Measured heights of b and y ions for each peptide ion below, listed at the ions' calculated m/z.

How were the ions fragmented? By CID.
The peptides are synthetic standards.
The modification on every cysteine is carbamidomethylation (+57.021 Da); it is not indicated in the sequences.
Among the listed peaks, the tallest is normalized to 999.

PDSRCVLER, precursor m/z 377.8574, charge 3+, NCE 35
175.119 49 y1
209.126 4 y3²⁺
213.087 49 b2
228.614 13 b4²⁺
258.661 2 y4²⁺
300.119 7 b3
304.162 38 y2
308.629 23 b5²⁺
338.676 4 y5²⁺
358.163 47 b6²⁺
414.705 15 b7²⁺
417.246 103 y3
456.220 4 b4
460.243 645 y7²⁺
479.227 26 b8²⁺
516.314 13 y4
517.756 999 y8²⁺
616.251 7 b5
676.345 8 y5
715.319 7 b6
828.403 2 b7
957.446 1 b8

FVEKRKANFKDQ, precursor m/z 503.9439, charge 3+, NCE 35
147.076 14 y1
247.144 96 b2
262.103 41 y2
326.158 2 y5²⁺
330.695 4 b5²⁺
376.187 22 b3
390.198 16 y3
394.742 60 b6²⁺
425.725 85 y7²⁺
430.261 30 b7²⁺
487.283 36 b8²⁺
504.282 5 b4
537.267 34 y4
560.817 46 b9²⁺
567.823 256 y9²⁺
624.864 181 b10²⁺
632.344 999 y10²⁺
651.310 45 y5
660.383 16 b5
681.878 98 y11²⁺
682.378 445 b11²⁺
722.347 19 y6
788.478 4 b6
850.442 9 y7
859.515 4 b7
973.558 2 b8
1006.543 2 y8
1120.626 4 b9

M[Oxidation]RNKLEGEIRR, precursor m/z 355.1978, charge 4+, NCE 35
148.773 1 y3³⁺
152.576 1 b2²⁺
166.114 4 y2²⁺
175.119 92 y1
182.765 1 b4³⁺
209.597 5 b3²⁺
222.656 999 y3²⁺
263.474 1 b6³⁺
273.644 16 b4²⁺
282.481 10 b7³⁺
287.177 7 y4²⁺
291.503 102 y7³⁺
304.144 10 b2
315.688 171 y5²⁺
325.496 2 b8³⁺
330.187 117 b5²⁺
331.220 23 y2
363.190 22 b9³⁺
380.209 446 y6²⁺
394.708 25 b6²⁺
415.224 79 b10³⁺
418.187 39 b3
423.219 25 b7²⁺
424.249 23 y10³⁺
436.751 311 y7²⁺
444.304 6 y3
487.740 293 b8²⁺
500.799 4 y8²⁺
544.282 2 b9²⁺
546.282 59 b4
573.347 1 y4
622.332 1 b10²⁺
630.368 1 y5
659.366 3 b5
759.411 1 y6
788.408 1 b6
845.430 1 b7

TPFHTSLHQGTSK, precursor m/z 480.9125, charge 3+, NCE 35
147.113 26 y1
168.100 3 y3²⁺
199.108 132 b2
234.145 31 y2
242.121 8 b4²⁺
260.640 11 y5²⁺
292.645 8 b5²⁺
329.169 282 y6²⁺
335.193 21 y3
336.161 16 b6²⁺
346.176 82 b3
392.214 179 y4
429.227 75 y8²⁺
461.233 310 b8²⁺
479.751 1 y9²⁺
483.235 6 b4
520.273 278 y5
525.262 140 b9²⁺
548.281 754 y10²⁺
553.773 29 b10²⁺
584.283 24 b5
604.296 118 b11²⁺
621.815 999 y11²⁺
647.812 88 b12²⁺
657.331 230 y6
670.341 298 y12²⁺
671.315 67 b6
770.416 28 y7
784.399 71 b7
857.448 52 y8
921.458 19 b8
958.495 75 y9
1049.516 1 b9
1095.554 2 y10
1106.538 1 b10

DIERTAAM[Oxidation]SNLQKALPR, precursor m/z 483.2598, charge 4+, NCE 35
175.119 51 y1
193.132 4 y3²⁺
195.467 6 y5³⁺
228.650 21 y4²⁺
229.118 448 b2
238.154 5 y6³⁺
257.635 15 b4²⁺
272.172 75 y2
292.698 29 y5²⁺
308.158 41 b5²⁺
343.677 193 b6²⁺
356.727 92 y6²⁺
358.161 26 b3
379.196 126 b7²⁺
385.256 49 y3
391.885 116 y10³⁺
413.269 45 y7²⁺
415.564 238 y11³⁺
439.243 162 y12³⁺
452.713 186 b8²⁺
456.293 125 y4
470.290 163 y8²⁺
492.249 52 b13³⁺
496.229 55 b9²⁺
513.806 333 y9²⁺
514.262 314 b4
524.959 583 y14³⁺
553.251 217 b10²⁺
553.623 217 b15³⁺
584.388 24 y5
587.324 473 y10²⁺
615.310 82 b5
622.843 999 y11²⁺
658.361 74 y12²⁺
686.347 134 b6
708.885 17 y13²⁺
712.446 13 y6
737.870 20 b13²⁺
757.384 47 b7
773.388 57 b14²⁺
786.936 7 y14²⁺
825.531 3 y7
851.457 4 y15²⁺
878.457 1 b16²⁺
904.419 4 b8
939.573 1 y8
991.451 1 b9
1105.494 4 b10
1218.578 1 b11

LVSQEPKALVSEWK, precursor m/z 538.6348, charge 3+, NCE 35
167.100 1 y2²⁺
213.160 54 b2
275.137 1 y4²⁺
300.192 2 b3
324.671 4 y5²⁺
333.192 25 y2
381.213 2 y6²⁺
391.724 1 b7²⁺
416.732 5 y7²⁺
427.243 3 b8²⁺
428.250 2 b4
462.235 9 y3
483.785 8 b9²⁺
529.306 48 y9²⁺
549.267 12 y4
557.293 8 b5
576.835 4 b11²⁺
593.827 4 y10²⁺
641.356 6 b12²⁺
648.335 15 y5
654.346 1 b6
657.856 5 y11²⁺
701.372 999 y12²⁺
734.396 2 b13²⁺
750.906 91 y13²⁺
761.419 2 y6
782.441 2 b7
832.456 5 y7
853.478 3 b8
960.551 1 y8
966.562 3 b9
1057.604 2 y9
1065.630 1 b10
1186.647 1 y10
1281.705 1 b12

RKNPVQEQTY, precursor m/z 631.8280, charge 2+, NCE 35
182.081 31 y1
283.129 249 y2
285.203 101 b2
298.187 4 b5²⁺
362.217 26 b6²⁺
399.246 432 b3
411.187 87 y3
426.738 86 b7²⁺
490.767 587 b8²⁺
496.299 34 b4
540.230 47 y4
541.291 999 b9²⁺
553.777 14 y9²⁺
595.367 573 b5
668.289 111 y5
723.426 737 b6
767.357 39 y6
852.469 485 b7
864.410 383 y7
978.453 61 y8
980.527 406 b8
1081.575 14 b9
1106.548 5 y9